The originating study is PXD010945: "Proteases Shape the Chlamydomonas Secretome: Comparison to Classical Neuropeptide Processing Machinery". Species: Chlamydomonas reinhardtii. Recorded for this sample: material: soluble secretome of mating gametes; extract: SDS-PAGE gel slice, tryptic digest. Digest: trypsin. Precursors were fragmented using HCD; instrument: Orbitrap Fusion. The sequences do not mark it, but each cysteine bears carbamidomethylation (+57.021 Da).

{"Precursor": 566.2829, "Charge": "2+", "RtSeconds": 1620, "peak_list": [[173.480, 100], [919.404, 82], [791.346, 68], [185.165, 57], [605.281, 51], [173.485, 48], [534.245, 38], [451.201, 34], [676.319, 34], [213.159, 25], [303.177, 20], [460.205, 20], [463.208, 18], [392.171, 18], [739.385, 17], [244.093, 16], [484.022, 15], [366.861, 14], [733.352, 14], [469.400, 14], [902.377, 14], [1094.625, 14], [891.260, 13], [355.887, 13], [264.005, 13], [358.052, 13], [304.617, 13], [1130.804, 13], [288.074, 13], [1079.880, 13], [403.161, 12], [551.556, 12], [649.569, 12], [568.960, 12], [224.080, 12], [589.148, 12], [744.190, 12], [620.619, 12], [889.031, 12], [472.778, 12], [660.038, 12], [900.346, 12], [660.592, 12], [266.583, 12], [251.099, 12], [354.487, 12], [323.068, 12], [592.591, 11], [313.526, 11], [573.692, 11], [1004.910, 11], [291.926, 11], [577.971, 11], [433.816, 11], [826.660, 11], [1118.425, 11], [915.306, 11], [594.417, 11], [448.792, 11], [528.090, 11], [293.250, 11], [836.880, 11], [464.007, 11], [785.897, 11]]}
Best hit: LVQDAAAAGCR
Match confidence: 99%
Modifications: only the fixed ones
Explained intensity: 37%
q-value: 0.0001
Organism: Chlamydomonas reinhardtii
Observed mass: 1130.551 Da
Order not fixed by the main ion series: L1-V2, G9-R11
Annotated peaks: a2+ (185.165) | b2+ (213.159) | y3+ (392.171) | y9-H2O++ (451.201) | y9++ (460.205) | y4+ (463.208) | y5+ (534.245) | y6+ (605.281) | y7+ (676.319) | y8+ (791.346) | y9-NH3+ (902.377) | y9+ (919.404)